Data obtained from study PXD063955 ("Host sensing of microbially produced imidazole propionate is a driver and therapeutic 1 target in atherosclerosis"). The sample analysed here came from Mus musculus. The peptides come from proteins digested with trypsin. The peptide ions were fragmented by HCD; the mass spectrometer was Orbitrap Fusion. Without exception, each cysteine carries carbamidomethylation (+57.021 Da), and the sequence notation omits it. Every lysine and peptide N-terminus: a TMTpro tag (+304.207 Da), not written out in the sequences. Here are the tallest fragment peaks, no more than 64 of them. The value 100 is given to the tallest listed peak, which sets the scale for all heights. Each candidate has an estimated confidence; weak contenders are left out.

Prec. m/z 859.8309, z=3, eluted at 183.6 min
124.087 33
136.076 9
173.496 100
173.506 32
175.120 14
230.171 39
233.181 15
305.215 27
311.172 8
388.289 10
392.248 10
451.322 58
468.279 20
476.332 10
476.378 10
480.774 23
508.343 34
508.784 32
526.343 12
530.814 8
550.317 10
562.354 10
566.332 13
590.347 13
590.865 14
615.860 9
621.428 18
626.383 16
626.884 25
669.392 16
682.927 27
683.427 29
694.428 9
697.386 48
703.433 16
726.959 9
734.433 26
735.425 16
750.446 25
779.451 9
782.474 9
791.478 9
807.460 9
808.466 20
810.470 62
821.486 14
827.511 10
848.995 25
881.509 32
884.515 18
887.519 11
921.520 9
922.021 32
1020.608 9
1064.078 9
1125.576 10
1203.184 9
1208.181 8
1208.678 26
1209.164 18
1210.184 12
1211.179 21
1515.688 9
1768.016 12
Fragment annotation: 451.32: y1+ +K | 734.43: y4+ +GPE | 881.51: y5+ +F | 1125.58: y7+ +ED | 779.45: y8++ +K | 1768.02: y10+ +PI | 884.52: y10++ | 392.25: b1+ +S | 550.32: b3+ +TG | 697.39: b4+ +F | 810.47: b5+ +I | 1020.61: b7+ +PI | 726.96: b8++ +K | 791.48: b9++ +E | 849.00: b10++ +D | 1064.08: b14++ | 562.35: y2-H2O+ | 782.47: b9-H2O++ | 669.39: a4+ | 887.52: int(PIKED) | 305.22: intact tag
Candidate sequences:
- STGFIPIKEDFGPEK, probability 99%
PTMs: only the fixed ones; Monoisotopic mass: 2576.4672 Da; Precursor mass error: +1.4 ppm; Intensity explained: 34%; Bond coverage: 10 of 14; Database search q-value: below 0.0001; Residues whose order the peaks leave open: T2-G3, P6-I7, G12-E14